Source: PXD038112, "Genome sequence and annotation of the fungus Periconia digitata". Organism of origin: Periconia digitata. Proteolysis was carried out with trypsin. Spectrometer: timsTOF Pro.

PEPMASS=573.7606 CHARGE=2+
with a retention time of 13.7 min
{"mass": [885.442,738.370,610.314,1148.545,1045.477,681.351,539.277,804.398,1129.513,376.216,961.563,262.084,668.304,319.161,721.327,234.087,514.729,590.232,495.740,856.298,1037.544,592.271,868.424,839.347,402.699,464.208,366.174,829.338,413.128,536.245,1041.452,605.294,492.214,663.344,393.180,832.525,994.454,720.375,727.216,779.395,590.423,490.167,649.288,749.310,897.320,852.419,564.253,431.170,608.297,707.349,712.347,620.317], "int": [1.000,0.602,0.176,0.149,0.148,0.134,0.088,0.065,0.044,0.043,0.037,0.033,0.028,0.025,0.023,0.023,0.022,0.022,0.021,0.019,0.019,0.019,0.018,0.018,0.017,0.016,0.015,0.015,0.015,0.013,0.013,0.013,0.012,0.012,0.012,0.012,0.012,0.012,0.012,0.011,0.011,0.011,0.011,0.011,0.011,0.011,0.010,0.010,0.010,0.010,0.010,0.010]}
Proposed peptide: TC[Carbamidomethyl]FGAAYGTAK [confident]
Theoretical neutral mass: 1145.5175 Da
Share of listed intensity explained: 74%
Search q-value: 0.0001
Order not fixed by the main ion series: G8-K11
Ions assigned:
234.087: a2
262.084: b2
376.216: y4
514.729: y10-NH3 2+
539.277: y5
590.232: b6-H2O
610.314: y6
663.344: y7-H2O
681.351: y7
738.370: y8
868.424: y9-NH3
885.442: y9
1045.477: y10